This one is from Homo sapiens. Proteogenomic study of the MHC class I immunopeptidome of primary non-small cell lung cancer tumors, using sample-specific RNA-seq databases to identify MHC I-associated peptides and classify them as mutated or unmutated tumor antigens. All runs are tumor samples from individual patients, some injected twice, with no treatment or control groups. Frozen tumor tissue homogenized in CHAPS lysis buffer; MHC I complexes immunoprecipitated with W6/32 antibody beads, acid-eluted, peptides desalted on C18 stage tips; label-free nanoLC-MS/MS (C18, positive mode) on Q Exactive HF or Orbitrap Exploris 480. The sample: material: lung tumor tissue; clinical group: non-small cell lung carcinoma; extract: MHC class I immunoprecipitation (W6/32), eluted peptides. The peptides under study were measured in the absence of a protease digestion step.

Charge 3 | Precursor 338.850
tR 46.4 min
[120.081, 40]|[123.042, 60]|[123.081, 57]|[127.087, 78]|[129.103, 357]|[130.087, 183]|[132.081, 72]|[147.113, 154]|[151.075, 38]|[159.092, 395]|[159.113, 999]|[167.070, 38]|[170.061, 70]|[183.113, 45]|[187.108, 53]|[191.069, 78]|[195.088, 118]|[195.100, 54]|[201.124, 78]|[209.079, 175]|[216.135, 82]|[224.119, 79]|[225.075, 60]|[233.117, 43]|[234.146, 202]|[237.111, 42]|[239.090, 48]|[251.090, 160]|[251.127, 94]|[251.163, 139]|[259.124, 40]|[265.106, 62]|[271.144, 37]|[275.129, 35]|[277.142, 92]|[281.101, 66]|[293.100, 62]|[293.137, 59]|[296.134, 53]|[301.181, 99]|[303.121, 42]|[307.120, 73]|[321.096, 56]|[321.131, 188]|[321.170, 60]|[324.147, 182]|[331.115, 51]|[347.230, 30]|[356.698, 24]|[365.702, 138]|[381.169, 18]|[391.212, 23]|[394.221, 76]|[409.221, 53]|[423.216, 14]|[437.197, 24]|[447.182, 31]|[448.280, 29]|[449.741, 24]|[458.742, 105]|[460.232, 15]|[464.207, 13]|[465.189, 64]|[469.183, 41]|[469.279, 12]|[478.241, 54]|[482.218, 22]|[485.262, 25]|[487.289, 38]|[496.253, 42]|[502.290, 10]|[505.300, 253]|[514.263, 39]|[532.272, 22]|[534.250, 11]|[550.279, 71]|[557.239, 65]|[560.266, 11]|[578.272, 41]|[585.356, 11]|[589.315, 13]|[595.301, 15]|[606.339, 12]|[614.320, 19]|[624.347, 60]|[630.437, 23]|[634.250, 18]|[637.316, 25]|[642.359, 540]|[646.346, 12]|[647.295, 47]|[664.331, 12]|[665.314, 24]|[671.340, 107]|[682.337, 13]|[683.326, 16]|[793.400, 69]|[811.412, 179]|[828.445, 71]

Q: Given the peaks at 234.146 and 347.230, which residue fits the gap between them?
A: That is a gap of 113.084, so it matches leucine or isoleucine (L/I) (residue mass 113.084).

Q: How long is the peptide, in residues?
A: Number of residues: 9.

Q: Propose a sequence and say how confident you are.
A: SVWHGTLSK
Confidence in the match: 0.99

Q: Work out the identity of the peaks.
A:
  147.11 y1
  234.15 y2
  347.23 y3
  448.28 y4
  505.30 y5
  642.36 y6
  828.45 y7
  187.11 b2
  129.10 y1-H2O
  130.09 y1-NH3
  216.14 y2-H2O
  487.29 y5-H2O
  624.35 y6-H2O
  811.41 y7-NH3
  159.11 a2
  183.11 int. LS-H2O
  195.09 int. HG
  201.12 int. LS
  296.13 int. HGT
  324.15 int. WH
  381.17 int. WHG
  409.22 int. HGTL
  423.22 int. VWH
  482.22 int. WHGT
  159.09 Imm-W

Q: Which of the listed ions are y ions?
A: y1, y2, y3, y4, y5, y6 and y7.

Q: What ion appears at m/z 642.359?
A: m/z 642.359 is labelled y6, which refers to the last 6 residues (HGTLSK), charge 1+.